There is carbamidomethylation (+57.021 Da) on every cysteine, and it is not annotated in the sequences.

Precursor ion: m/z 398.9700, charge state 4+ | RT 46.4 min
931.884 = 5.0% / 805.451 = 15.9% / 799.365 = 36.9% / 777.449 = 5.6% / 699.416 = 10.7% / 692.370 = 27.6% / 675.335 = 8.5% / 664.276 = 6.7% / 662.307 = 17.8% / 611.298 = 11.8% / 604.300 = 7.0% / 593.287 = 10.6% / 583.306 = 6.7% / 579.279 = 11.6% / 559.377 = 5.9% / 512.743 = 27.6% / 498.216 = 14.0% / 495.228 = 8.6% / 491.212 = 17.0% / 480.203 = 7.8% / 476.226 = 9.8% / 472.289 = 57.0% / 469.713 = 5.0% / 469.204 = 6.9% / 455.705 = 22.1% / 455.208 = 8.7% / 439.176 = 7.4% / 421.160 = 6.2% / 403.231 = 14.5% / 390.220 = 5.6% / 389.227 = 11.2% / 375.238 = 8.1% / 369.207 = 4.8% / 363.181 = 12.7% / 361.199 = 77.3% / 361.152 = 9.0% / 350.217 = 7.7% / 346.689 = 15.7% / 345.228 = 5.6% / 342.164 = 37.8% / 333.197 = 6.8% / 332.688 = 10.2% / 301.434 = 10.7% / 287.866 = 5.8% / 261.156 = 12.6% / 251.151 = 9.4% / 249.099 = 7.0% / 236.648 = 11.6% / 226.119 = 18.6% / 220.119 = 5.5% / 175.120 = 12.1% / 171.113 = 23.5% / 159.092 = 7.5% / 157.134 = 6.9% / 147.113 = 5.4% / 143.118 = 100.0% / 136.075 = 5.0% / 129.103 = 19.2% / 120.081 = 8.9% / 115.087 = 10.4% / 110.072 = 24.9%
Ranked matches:
* RHPMGLIIALDDNK: 0.99
Modified residues: none | Elemental formula: C69H117N21O20S | Explained intensity: 20% | From protein: Sucrase-isomaltase, intestinal (si, A0AC58HWA7) | Location: 798-811 | Taxon: Danio rerio | Neutral mass: 1591.851 Da
Annotation: b6 692.370 | H immonium 110.072 | y1-H2O 129.103 | y4 491.212 | b7 805.451 | b6²⁺ 346.689 | b7²⁺ 403.231 | y2 261.156 | b5 579.279 | y6 675.335 | y5 604.300 | y1 147.113

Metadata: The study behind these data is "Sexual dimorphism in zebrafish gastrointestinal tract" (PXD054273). The analysed material came from Danio rerio. Sample details: material: gastrointestinal tract. The protein sample was treated with trypsin for digestion. Fragmentation: HCD; instrument: Q Exactive HF.